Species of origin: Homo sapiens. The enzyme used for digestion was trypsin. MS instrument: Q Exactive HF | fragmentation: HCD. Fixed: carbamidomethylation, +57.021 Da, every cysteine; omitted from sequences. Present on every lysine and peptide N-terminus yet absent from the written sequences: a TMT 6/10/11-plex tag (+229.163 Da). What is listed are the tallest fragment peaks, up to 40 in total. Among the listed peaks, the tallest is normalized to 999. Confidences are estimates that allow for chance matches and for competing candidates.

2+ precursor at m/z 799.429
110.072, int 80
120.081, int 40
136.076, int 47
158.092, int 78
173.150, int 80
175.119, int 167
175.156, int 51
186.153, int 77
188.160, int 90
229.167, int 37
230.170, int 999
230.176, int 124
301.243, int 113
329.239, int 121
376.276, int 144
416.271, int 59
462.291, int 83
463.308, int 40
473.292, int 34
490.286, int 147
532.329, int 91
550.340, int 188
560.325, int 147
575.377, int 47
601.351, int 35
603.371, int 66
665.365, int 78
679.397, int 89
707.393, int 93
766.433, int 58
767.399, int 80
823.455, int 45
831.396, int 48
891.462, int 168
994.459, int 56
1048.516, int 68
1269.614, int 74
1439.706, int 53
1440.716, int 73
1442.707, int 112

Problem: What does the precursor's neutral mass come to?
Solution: Applying (m/z − 1.00728) × 2 yields 1596.843 Da.

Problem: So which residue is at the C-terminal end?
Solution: Lysine, written K.

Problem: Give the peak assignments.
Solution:
376.276 → y1
463.308 → y2
550.340 → y3
665.365 → y4
891.462 → y6
1269.614 → y10
329.239 → b1
416.271 → b2
473.292 → b3
560.325 → b4
707.393 → b5
1048.516 → b8
532.329 → y3-18
301.243 → a1
679.397 → a5
120.081 → imm. F
230.170 → intact tag

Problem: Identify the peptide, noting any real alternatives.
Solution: VSGSFPEDSSK
Confidence in the match: 0.99

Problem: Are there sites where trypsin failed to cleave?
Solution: No, none.